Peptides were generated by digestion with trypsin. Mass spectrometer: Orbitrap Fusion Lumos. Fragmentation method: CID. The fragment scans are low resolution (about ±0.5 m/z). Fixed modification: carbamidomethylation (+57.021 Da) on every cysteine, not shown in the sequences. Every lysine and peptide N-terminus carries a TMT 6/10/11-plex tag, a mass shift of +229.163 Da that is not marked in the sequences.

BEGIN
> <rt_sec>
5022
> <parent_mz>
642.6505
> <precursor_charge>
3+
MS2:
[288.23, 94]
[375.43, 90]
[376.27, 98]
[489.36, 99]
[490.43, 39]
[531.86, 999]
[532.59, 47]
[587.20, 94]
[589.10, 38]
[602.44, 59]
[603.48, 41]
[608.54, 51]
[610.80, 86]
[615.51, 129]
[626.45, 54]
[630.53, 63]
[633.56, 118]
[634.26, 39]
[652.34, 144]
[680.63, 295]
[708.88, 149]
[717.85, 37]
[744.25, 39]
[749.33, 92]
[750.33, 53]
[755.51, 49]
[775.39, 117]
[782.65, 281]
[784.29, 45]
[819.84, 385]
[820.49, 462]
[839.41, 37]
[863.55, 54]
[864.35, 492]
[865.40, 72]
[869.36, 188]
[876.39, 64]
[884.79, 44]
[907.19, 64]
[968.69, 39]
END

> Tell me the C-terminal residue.
Arginine (R).

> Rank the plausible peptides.
EGFGEDMRPFNELR
Confidence in the match: 0.99

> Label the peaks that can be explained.
288.23 y2 | 775.39 y6 | 531.86 y8²⁺ | 784.29 y13²⁺ | 749.33 b5 | 375.43 b5²⁺ | 864.35 b6 | 755.51 b11²⁺ | 819.84 b12²⁺ | 876.39 b13²⁺ | 489.36 b7-H2O²⁺ | 750.33 b5 isotope | 865.40 b6 isotope

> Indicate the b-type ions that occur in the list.
b5, b6, b11, b12 and b13.

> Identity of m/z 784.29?
The m/z 784.29 peak is y13²⁺, meaning the last 13 residues (GFGEDMRPFNELR), charge 2+.